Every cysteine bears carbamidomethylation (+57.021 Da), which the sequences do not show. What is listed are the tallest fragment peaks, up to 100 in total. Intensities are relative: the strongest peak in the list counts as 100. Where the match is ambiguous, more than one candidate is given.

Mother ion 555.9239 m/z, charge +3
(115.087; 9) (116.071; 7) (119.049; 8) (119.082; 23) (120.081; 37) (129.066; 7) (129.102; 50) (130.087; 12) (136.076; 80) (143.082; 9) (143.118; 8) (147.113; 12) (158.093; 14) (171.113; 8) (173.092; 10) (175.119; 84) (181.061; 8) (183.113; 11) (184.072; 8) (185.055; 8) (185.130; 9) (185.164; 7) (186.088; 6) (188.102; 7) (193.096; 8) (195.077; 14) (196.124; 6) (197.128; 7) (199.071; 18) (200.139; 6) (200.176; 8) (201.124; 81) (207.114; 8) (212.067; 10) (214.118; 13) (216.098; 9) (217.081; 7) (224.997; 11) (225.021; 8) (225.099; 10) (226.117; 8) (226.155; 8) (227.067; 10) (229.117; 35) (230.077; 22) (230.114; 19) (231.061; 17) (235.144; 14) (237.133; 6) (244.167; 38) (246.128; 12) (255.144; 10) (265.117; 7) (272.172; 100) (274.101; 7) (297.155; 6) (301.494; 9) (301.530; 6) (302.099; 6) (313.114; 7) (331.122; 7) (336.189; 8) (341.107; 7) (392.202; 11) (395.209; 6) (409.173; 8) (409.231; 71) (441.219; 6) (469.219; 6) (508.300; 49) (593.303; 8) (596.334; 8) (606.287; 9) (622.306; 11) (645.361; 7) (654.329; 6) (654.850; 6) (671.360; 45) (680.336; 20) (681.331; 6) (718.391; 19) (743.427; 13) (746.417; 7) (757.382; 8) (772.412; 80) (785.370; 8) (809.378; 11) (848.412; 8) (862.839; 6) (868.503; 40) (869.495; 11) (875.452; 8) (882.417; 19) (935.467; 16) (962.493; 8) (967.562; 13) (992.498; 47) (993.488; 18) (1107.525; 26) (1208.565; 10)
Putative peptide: VEDNTDGYTYVHPR
Certainty: confident
Mods: none
Chemical formula: C72H104N20O26
Error: +4.1 ppm
Intensity explained: 51%
Cleavages seen: 11 of 13
Precursor neutral mass: 1664.750 Da
Order not shown by the fragments: V1-E2, D3-N4
Peaks accounted for: 175.119 y1 | 272.172 y2 | 409.231 y3 | 508.300 y4 | 671.360 y5 | 336.189 y5²⁺ | 772.412 y6 | 935.467 y7 | 992.498 y8 | 1107.525 y9 | 1208.565 y10 | 229.117 b2 | 158.093 y1-NH3 | 255.144 y2-NH3 | 392.202 y3-NH3 | 654.329 y5-NH3 | 201.124 a2 | 188.102 int NT-CO | 199.071 int TD-H2O | 216.098 int NT | 217.081 int TD | 230.077 int DN | 237.133 int VH | 265.117 int YT | 313.114 int DNT-H2O | 331.122 int DNT | 136.076 imm Y

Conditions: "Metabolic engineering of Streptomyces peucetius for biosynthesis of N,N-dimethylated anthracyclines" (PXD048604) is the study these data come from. The sample was prepared from Streptomyces peucetius subsp. caesius. The peptides result from digestion with trypsin. Spectra were acquired by HCD fragmentation; the instrument was Q Exactive HF.